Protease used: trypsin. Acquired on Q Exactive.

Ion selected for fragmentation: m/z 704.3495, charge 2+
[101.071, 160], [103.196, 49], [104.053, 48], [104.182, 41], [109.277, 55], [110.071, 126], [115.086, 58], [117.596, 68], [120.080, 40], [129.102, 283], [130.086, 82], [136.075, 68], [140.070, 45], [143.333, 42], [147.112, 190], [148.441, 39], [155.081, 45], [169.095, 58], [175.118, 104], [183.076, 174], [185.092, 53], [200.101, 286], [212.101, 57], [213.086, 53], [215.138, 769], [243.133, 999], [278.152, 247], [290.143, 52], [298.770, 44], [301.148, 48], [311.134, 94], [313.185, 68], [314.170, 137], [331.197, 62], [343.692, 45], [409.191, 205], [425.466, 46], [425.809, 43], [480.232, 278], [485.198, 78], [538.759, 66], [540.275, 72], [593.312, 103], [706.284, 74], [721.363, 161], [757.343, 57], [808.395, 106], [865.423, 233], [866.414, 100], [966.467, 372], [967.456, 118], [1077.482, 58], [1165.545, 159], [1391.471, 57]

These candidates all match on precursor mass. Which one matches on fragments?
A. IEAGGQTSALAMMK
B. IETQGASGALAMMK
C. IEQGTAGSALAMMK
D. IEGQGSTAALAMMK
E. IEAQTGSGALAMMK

Option E. b and y ions with a match: 7 for A, 8 for B, 7 for C, 6 for D and 11 for E.

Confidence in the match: confident, 99%
Annotation: 147.112 [y1+], 278.152 [y2+], 409.191 [y3+], 480.232 [y4+], 593.312 [y5+], 721.363 [y7+], 808.395 [y8+], 865.423 [y9+], 966.467 [y10+], 243.133 [b2+], 314.170 [b3+], 129.102 [y1-H2O+], 130.086 [y1-NH3+], 538.759 [y11-H2O++], 215.138 [a2+], 200.101 [AQ internal], 301.148 [AQT internal], 313.185 [GALA internal], 101.071 [Q immonium], 104.053 [M immonium]